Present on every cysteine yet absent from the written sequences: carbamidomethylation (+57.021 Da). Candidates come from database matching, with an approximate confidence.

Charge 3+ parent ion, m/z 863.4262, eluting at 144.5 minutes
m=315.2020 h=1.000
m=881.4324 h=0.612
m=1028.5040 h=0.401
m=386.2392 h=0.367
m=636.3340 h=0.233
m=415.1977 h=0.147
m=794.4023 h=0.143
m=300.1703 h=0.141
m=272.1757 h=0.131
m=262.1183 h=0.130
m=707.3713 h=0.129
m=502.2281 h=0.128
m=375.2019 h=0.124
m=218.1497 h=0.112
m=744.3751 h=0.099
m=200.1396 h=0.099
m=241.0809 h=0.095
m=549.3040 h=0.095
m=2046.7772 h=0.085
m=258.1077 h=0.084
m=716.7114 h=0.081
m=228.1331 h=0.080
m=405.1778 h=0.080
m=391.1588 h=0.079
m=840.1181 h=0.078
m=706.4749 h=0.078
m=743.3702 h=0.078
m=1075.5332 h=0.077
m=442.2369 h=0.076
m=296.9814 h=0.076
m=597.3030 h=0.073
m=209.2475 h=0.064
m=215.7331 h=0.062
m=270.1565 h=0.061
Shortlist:
#1 IWDSLQSVQEFNLFSSASYAPAK | 99%
Modifications: none | Error: -1.0 ppm | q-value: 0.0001 | Precursor neutral mass: 2587.257 Da | Residues whose order the peaks leave open: I1-W2, L5-Q6, S7-L13, A22-K23
Fragment assignments: y2+ (218.1497) | y3+ (315.2020) | y4+ (386.2392) | y5+ (549.3040) | y6+ (636.3340) | y7+ (707.3713) | y8+ (794.4023) | y9+ (881.4324) | y10+ (1028.5040) | b2+ (300.1703) | b3+ (415.1977) | b4+ (502.2281) | b6+ (743.3702) | y2-H2O+ (200.1396) | b5-H2O+ (597.3030) | a2+ (272.1757) | int VQ (228.1331) | int QE (258.1077) | int FN (262.1183) | int FNL (375.2019) | int EFN (391.1588) | int QEF (405.1778)

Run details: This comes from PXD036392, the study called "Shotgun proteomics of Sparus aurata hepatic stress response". The biological material was derived from Sparus aurata. The peptides result from digestion with trypsin. The instrument used was Q Exactive.